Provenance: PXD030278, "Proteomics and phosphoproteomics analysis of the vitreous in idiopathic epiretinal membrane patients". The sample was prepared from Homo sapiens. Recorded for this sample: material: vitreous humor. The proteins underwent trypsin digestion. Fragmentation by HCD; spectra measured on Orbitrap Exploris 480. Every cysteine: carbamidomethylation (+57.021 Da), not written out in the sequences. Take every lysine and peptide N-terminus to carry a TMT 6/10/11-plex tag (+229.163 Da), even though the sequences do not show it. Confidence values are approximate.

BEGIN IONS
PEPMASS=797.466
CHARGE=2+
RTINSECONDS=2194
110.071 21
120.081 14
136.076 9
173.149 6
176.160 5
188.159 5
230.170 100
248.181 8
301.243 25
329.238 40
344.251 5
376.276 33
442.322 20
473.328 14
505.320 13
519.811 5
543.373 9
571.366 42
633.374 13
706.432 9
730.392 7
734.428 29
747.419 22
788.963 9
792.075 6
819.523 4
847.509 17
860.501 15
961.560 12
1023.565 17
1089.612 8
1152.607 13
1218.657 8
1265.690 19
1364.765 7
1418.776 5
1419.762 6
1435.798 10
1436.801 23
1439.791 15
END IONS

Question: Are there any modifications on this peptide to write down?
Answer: None.

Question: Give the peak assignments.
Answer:
Y immonium: 136.076
cleaved tag: 230.170
a1: 301.243
b1: 329.238
y1: 376.276
b2: 442.322
y2: 505.320
a3: 543.373
b3: 571.366
y3: 633.374
a4: 706.432
y4-NH3: 730.392
b4: 734.428
y4: 747.419
a5: 819.523
b5: 847.509
y5: 860.501
b6: 961.560
y6: 1023.565
b7: 1089.612
y7: 1152.607
b8: 1218.657
y8: 1265.690

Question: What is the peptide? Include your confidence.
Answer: VLEYLNQEK
Match confidence: almost certain, 99%
Competing matches: none close

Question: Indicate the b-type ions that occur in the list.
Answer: b1, b2, b3, b4, b5, b6, b7 and b8.

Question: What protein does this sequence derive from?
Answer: Secretogranin-2 (SCG2, P13521), residues 593 to 601.

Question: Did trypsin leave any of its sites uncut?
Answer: No site was missed.